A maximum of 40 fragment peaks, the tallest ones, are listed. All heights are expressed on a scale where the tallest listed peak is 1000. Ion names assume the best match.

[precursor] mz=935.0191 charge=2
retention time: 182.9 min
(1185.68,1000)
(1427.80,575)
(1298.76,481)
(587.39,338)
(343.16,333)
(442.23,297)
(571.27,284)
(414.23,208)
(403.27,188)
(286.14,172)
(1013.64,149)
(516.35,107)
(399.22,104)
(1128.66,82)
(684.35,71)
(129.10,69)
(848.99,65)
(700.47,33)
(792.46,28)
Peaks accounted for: 403.27 (y3) | 516.35 (y4) | 587.39 (y5) | 700.47 (y6) | 1013.64 (y9) | 1128.66 (y10) | 1185.68 (y11) | 1298.76 (y12) | 1427.80 (y13) | 792.46 (y15(2+)) | 848.99 (y16(2+)) | 286.14 (b3) | 343.16 (b4) | 442.23 (b5) | 571.27 (b6) | 684.35 (b7) | 129.10 (y1-H2O) | 414.23 (a5) | 399.22 (internal LGVE)
Suggested sequence: GDLGVEIGDAELIAIQKK
Estimated probability: 0.99
Next best: none in contention
PTMs: none
Molecular formula: C82H141N21O28
Calculated monoisotopic mass: 1868.0255 Da
Mass error: -1.0 ppm
Source protein: Pyruvate kinase (pykA, Q88N54)
Measured neutral mass: 1868.024 Da

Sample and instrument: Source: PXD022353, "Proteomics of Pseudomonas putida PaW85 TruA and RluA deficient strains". The biological source of the sample is Pseudomonas putida KT2440. Conditions of this sample: strain: PaW85 (KT2440 isogenic); material: whole cells; genotype: rluA deletion; medium: M9 glucose + casamino acids; time: mid-log phase. Proteins were subjected to digestion with trypsin. MS instrument: LTQ Orbitrap XL.